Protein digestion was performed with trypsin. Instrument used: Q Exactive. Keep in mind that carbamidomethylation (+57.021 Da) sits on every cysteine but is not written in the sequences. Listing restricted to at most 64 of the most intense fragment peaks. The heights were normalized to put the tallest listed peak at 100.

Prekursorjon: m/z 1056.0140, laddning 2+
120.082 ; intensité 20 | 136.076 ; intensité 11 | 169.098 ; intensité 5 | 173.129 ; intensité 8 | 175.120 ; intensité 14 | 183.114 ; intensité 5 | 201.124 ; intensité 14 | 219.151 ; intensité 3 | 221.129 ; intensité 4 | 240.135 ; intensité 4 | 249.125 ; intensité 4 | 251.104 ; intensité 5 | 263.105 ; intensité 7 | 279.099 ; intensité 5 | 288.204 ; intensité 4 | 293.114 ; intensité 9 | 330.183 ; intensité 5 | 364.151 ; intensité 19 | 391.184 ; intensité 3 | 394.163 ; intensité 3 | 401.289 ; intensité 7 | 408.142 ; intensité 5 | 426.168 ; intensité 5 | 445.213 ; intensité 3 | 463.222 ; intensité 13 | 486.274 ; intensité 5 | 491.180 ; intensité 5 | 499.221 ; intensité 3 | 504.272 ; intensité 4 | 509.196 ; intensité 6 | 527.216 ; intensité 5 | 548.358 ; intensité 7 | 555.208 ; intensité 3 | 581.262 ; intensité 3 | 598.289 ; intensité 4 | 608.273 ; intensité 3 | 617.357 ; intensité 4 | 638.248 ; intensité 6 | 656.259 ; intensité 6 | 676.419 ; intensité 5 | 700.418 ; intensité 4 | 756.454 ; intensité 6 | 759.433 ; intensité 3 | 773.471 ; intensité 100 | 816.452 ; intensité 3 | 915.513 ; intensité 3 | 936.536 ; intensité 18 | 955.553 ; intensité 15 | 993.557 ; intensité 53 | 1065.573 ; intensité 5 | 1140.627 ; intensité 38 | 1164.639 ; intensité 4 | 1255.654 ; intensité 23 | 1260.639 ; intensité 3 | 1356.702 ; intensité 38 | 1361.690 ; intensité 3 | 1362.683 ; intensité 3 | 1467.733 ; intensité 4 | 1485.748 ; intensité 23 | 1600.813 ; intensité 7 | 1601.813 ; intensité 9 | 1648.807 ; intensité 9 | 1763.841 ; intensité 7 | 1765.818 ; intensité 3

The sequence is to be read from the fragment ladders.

Neutral precursor mass: 2110.013 Da, from m/z 1056.0140 at charge 2+.

From the C-terminus, the y series, with water plus one proton (19.018) as its origin:
y1 175.120: +156.102 = R
y2 288.204: +113.084 = L/I
y3 401.289: +113.085 = L/I
y4 548.358: +147.069 = F
y ion 676.419: +128.061 = a mass that would fit Q, or A + G
y ion 773.471: +97.052 = P
y ion 936.536: +163.065 = Y
y ion 993.557: +57.021 = G
y ion 1140.627: +147.070 = F
y ion 1255.654: +115.027 = D
y ion 1356.702: +101.048 = T
y ion 1485.748: +129.046 = E
y ion 1648.807: +163.059 = Y
y ion 1763.841: +115.034 = D
MH+ exceeds the last y ion by 347.18, corresponding to a stretch of undetermined residues

The b series goes from the N-terminus, and its starting value is a proton (1.007):
b2 201.124: +200.117 = a mass that would fit L/I + S, or T + V
b4 463.222: +262.098 = a mass that would fit D + F, or M + M

Between the cleavages of b 201.124 and y 1763.841, by the precursor mass: 147.06 = F

Together the steps give [gap 200.117]FDYETDFGYP[gap 128.061]FLLR, with each open stretch written as its mass. Mass does not tell L from I, so L stands for either.

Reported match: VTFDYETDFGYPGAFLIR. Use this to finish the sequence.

- VT: calculated 200.116, observed 200.117
- GA: calculated 128.059, observed 128.061
Total: 2110.005 Da calculated, 2110.013 Da from the precursor.

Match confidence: very high, 99%
Fragment assignments: y1 at 175.120; y2 at 288.204; y3 at 401.289; y4 at 548.358; y6 at 676.419; y7 at 773.471; y8 at 936.536; y9 at 993.557; y10 at 1140.627; y11 at 1255.654; y12 at 1356.702; y13 at 1485.748; y14 at 1648.807; y15 at 1763.841; b2 at 201.124; b4 at 463.222; y13-H2O at 1467.733; b2-H2O at 183.114; b3-H2O at 330.183; b4-H2O at 445.213; b5-H2O at 608.273; a2 at 173.129; internal-TF-CO at 221.129; internal-TF at 249.125; internal-DY-CO at 251.104; internal-FD at 263.105; internal-DY at 279.099; internal-YE at 293.114; internal-TFD at 364.151; internal-YET at 394.163; internal-DYE at 408.142; internal-FDY at 426.168; internal-PGAFL at 486.274; internal-TFDY at 527.216; internal-FDYE at 555.208; imm(F) at 120.082; imm(Y) at 136.076